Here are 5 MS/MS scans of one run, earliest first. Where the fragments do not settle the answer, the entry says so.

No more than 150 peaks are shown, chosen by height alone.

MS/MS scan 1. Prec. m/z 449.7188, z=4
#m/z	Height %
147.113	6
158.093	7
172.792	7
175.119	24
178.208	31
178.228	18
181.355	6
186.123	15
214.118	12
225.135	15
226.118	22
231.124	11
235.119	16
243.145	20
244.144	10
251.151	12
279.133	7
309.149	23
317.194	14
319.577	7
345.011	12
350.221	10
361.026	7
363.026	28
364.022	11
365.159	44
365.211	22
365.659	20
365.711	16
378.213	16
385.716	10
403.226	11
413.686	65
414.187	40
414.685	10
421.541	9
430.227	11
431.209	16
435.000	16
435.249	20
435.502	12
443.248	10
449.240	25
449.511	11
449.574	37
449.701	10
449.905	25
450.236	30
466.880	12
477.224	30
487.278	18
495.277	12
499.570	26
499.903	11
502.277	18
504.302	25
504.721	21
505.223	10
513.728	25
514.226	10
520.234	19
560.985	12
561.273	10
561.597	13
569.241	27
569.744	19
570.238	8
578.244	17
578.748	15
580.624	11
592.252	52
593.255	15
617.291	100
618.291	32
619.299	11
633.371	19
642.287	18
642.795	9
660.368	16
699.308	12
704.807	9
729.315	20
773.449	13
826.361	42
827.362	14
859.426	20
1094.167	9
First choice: GKVNK(gg)EEAPHDC(cam)AAR (moderate); else GK(gg)VNKEEAPHDC(cam)AAR (very low)
Too few site-determining ions to place the modification firmly.
Organism: Homo sapiens
Neutral mass: 1794.846 Da
Annotation (top candidate): y1 +R 175.12, y3 +AA 317.19, y4 +C(cam) 477.22, y5 +D 592.25, y6 +H 729.32, y6++ 365.16, y7 +P 826.36, y7++ 413.69, y9++ +EA 513.73, y10++ +E 578.24, y11++ +K(gg) 699.31, b2 +GK 186.12, b6++ 385.72, y1-NH3 158.09, y9-H2O++ 504.72, y10-H2O++ 569.24, y6++ isotope 365.66, y7++ isotope 414.19, y7++ 2nd isotope 414.69, y9-H2O++ isotope 505.22, y9++ isotope 514.23, y10-H2O++ isotope 569.74, y10++ isotope 578.75, y5 isotope 593.26, y7 isotope 827.36

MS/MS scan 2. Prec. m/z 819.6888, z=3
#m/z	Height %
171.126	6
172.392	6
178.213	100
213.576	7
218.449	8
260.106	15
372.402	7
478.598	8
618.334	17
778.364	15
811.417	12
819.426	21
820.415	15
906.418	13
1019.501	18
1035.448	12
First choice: VC(cam)ETDGC(cam)SSEAK(gg)LQC(cam)PTC(cam)IK (high)
Precursor mass error: +0.2 ppm
Share of listed intensity explained: 28%
Organism: Homo sapiens
Neutral mass: 2456.045 Da
Annotation: y5 618.33, y6 +C(cam) 778.36, y7 +Q 906.42, y8 +L 1019.50, b2 +VC(cam) 260.11

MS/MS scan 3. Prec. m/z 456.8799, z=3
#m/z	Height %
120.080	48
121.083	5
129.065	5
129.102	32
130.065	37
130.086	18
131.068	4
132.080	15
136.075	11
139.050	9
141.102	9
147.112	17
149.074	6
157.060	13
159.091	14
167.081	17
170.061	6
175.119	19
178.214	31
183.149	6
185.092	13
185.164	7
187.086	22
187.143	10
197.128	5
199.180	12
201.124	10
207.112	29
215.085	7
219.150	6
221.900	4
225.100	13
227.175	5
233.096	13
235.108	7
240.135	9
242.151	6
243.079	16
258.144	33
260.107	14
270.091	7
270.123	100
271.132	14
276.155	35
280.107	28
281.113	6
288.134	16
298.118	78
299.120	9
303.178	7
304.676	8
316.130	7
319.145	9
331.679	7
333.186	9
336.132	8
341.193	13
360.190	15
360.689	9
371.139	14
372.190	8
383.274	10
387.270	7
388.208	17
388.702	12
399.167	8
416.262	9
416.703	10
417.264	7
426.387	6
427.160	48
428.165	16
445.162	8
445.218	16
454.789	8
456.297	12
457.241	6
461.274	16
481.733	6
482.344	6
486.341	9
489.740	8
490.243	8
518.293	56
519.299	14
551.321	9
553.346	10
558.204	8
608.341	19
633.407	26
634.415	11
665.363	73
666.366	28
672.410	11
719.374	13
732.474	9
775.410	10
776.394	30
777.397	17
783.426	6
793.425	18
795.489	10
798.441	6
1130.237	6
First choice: EWEMQFK(gg)EK (very high)
Precursor mass error: -0.1 ppm
Share of listed intensity explained: 41%
Organism: Homo sapiens
Neutral mass: 1367.618 Da
Annotation: y1 +K 147.11, y2 +E 276.16, y3 +K(gg) 518.29, y4 +F 665.36, y4++ 333.19, y5 +Q 793.43, b2 +EW 316.13, y1-H2O 129.10, y1-NH3 130.09, y2-H2O 258.14, y5-H2O 775.41, y5-NH3 776.39, y5-H2O++ 388.21, y5-NH3++ 388.70, b2-H2O 298.12, b3-H2O 427.16, b4-H2O 558.20, a2 288.13, F immonium 120.08, W immonium 159.09, F immonium isotope 121.08, b2-H2O isotope 299.12, b3-H2O isotope 428.17, y3 isotope 519.30, y4 isotope 666.37, y5-NH3 isotope 777.40

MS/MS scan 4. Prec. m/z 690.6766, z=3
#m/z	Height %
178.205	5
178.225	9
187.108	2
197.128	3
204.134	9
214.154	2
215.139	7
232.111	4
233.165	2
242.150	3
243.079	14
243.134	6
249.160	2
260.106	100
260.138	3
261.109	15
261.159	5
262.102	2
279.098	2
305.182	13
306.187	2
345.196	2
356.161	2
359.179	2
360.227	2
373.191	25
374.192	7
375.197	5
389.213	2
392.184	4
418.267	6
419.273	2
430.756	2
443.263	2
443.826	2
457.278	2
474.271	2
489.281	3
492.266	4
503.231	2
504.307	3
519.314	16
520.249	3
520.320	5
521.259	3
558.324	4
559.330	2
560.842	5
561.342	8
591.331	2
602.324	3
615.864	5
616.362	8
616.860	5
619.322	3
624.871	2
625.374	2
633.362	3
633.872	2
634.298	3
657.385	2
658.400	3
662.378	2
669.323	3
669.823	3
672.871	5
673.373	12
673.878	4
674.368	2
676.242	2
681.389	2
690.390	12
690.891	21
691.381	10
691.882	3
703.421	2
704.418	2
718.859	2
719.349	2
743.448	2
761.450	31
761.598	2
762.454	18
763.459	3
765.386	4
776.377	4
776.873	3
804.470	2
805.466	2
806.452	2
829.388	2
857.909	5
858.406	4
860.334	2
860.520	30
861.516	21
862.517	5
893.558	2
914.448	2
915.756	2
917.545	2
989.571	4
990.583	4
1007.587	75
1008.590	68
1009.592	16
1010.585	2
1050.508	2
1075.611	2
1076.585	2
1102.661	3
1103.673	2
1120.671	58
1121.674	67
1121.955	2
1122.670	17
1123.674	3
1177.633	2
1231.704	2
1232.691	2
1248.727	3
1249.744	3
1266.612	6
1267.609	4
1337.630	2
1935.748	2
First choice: ELLYDVAGSDK(gg)YQVNNK (low); else ELLYDVAGSDKYQVNNK(gg) (very low)
Too few site-determining ions to place the modification firmly.
Organism: Homo sapiens
Neutral mass: 2069.008 Da
Annotation (top candidate): y2 +NK 261.16, y4 +VN 474.27, y5 +Q 602.32, y6 +Y 765.39, y10 1266.61, y11 +A 1337.63, y11++ 669.32, y12++ +V 718.86, y13++ +D 776.38, y14++ +Y 857.91, y15++ +L 914.45, b2 +EL 243.13, b5 +LYD 634.30, a2 215.14, y11++ isotope 669.82, y13++ isotope 776.87, y14++ isotope 858.41, y10 isotope 1267.61

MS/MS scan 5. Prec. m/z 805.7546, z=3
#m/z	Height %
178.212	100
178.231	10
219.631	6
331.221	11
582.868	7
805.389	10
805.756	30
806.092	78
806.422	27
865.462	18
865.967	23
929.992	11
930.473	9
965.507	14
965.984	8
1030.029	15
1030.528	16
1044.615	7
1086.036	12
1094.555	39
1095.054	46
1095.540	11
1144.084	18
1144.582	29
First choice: KVEEAEPEEFVVEK(gg)VLDRR (high)
Precursor mass error: -0.9 ppm
Share of listed intensity explained: 70%
Organism: Homo sapiens
Neutral mass: 2414.242 Da
Annotation: y2 +RR 331.22, y13++ 865.46, y14++ +E 929.99, y15++ +A 965.51, y16++ +E 1030.03, y17++ +E 1094.56, y18++ +V 1144.08, y17-NH3++ 1086.04, precursor+++ 805.76, precursor+++ isotope 806.09, precursor+++ 2nd isotope 806.42, y13++ isotope 865.97, y16++ isotope 1030.53, y17++ isotope 1095.05, y18++ isotope 1144.58

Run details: Organism of origin: Homo sapiens. The sample: strain: HEK293T; material: cells; genotype: mysterin RZ finger mutant (H4509A) overexpression; extract: K-ε-GG ubiquitin remnant peptide enrichment. The peptides come from proteins digested with trypsin. The measurements used Orbitrap Fusion Lumos as the mass spectrometer and HCD for fragmentation.